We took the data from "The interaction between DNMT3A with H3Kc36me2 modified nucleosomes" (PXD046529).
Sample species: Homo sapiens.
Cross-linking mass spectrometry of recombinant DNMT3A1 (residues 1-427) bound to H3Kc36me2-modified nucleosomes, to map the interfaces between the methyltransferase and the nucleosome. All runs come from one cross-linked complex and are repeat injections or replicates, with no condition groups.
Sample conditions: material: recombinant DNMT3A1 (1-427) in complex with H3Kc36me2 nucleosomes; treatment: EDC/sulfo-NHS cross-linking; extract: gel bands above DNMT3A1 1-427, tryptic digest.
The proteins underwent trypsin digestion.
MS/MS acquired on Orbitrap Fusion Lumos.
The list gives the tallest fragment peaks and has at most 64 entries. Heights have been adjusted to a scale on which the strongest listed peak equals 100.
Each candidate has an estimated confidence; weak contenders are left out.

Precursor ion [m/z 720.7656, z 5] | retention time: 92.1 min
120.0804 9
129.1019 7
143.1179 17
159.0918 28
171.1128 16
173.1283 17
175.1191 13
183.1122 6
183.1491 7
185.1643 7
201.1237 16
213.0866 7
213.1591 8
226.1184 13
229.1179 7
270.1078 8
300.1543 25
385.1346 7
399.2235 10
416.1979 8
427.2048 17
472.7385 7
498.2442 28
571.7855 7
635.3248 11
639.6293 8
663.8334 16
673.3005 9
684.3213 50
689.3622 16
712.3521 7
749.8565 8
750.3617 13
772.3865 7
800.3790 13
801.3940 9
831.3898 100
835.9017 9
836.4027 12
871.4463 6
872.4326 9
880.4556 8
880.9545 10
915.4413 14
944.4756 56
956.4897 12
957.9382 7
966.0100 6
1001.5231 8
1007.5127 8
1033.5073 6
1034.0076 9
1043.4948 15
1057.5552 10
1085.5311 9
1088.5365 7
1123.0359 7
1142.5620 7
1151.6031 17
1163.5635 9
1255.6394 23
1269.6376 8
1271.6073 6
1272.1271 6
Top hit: VTVE[Dehydrated]HPDKLEEKFPQVAATGDGPDIIFWAHDR
ID confidence: 20%
Competing matches: VTVEHPDKLE[Dehydrated]EKFPQVAATGDGPDIIFWAHDR - 20%; VTVEHPDKLEE[Dehydrated]KFPQVAATGDGPDIIFWAHDR - 20%; VTVEHPD[Dehydrated]KLEEKFPQVAATGDGPDIIFWAHDR - 20%
Positional isomers that this scan does not fully resolve.
Protein: Maltose/maltodextrin-binding periplasmic protein (malE, P0AEX9)
Location: 61-92
Measured neutral mass: 3598.792 Da
Peak labels for the first candidate: 120.08 -> F immonium, 143.12 -> int(VA-CO), 159.09 -> W immonium, 171.11 -> int(VA), 173.13 -> a2, 175.12 -> y1, 183.11 -> b2-H2O, 201.12 -> b2, 213.09 -> int(PD), 226.12 -> int(PQ), 229.12 -> int(DI), 270.11 -> int(DGP), 385.13 -> int(DGPD), 416.20 -> y6(2+), 427.20 -> y3, 472.74 -> y7(2+), 498.24 -> y4, 635.32 -> y10(2+), 663.83 -> y11(2+), 684.32 -> y5, 712.35 -> int(PDKLEE), 749.86 -> y13(2+), 750.36 -> y13(2+) iso1, 800.38 -> y14(2+), 831.39 -> y6, 835.90 -> y15(2+), 836.40 -> y15(2+) iso1, 880.46 -> b15(2+), 880.95 -> b15(2+) iso1, 944.48 -> y7, 1033.51 -> y19(2+), 1034.01 -> y19(2+) iso1, 1057.56 -> y8, 1142.56 -> b31(3+), 1269.64 -> y10, 1272.13 -> b24(2+)